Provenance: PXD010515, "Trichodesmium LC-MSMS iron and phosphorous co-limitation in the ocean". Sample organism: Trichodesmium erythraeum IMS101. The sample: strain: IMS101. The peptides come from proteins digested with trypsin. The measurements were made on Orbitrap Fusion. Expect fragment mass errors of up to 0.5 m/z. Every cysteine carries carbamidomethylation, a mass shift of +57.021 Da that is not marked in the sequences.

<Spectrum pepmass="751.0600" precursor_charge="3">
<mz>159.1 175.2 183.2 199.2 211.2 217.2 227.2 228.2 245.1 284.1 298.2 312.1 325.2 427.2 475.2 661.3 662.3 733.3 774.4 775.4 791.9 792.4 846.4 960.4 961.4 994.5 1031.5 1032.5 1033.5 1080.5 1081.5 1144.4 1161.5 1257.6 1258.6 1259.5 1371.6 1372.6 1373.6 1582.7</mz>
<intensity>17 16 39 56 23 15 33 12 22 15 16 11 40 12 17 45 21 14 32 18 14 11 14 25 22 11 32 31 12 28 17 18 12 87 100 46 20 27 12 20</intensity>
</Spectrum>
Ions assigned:
- W immonium, 159.1
- y1+, 175.2
- a2+, 199.2
- b2+, 227.2
- b3+, 284.1
- y2+, 312.1
- y3+, 475.2
- y4+, 661.3
- y4+ M+1, 662.3
- y5+, 774.4
- y5+ M+1, 775.4
- y12++, 791.9
- y6+, 960.4
- b10+, 994.5
- y7+, 1031.5
- y9+, 1257.6
- y10+, 1371.6
Proposed peptide: LLGTVGEPINPEAWIWYHR (very strong, 99%)
Modified residues: none | Calculated mass: 2250.1586 Da | Explained intensity: 45% | Bond coverage: 12 of 18 | Protein's organism: Trichodesmium erythraeum | Measured neutral mass: 2250.158 Da | Stretches of unproven order: T4-E7, P8-I9, P11-E12